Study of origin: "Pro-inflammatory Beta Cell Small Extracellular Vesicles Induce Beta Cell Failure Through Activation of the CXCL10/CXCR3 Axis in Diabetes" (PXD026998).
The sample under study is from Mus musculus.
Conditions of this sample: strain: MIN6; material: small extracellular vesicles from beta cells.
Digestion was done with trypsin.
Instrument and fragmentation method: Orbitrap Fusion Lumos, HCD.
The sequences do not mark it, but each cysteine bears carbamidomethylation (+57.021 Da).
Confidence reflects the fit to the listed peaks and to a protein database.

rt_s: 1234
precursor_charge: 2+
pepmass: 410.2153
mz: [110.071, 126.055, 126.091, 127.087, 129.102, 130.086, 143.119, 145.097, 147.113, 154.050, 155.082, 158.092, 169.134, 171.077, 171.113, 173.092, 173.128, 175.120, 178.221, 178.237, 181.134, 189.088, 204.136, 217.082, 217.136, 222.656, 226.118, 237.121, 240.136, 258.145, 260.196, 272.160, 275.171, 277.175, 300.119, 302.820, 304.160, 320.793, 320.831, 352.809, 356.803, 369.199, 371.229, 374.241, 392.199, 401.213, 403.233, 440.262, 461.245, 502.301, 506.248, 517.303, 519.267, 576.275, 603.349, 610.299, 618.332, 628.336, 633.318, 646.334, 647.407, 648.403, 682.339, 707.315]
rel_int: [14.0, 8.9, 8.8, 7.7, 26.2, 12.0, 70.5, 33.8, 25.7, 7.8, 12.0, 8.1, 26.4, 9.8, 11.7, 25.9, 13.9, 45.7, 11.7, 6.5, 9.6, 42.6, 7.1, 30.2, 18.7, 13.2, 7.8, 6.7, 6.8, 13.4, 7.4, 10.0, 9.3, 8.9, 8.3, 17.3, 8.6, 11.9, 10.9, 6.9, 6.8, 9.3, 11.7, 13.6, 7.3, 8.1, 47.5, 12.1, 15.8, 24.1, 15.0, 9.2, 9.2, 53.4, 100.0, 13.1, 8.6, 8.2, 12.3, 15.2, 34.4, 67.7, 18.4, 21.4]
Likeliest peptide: SETVVER
Assignment confidence: 95%
Also possible: none found
Modified residues: none
Cleavages seen: 5 of 6
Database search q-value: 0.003
From protein: Plexin-B2 (Plxnb2, B2RXS4)
Protein positions: 1397-1403
Protein's organism: Mus musculus
Observed mass: 818.416 Da
Assignments: 158.092 (y1-NH3); 175.120 (y1); 189.088 (a2); 217.082 (b2); 300.119 (b3-H2O); 304.160 (y2); 401.213 (precursor-H2O(2+)); 403.233 (y3); 502.301 (y4); 603.349 (y5)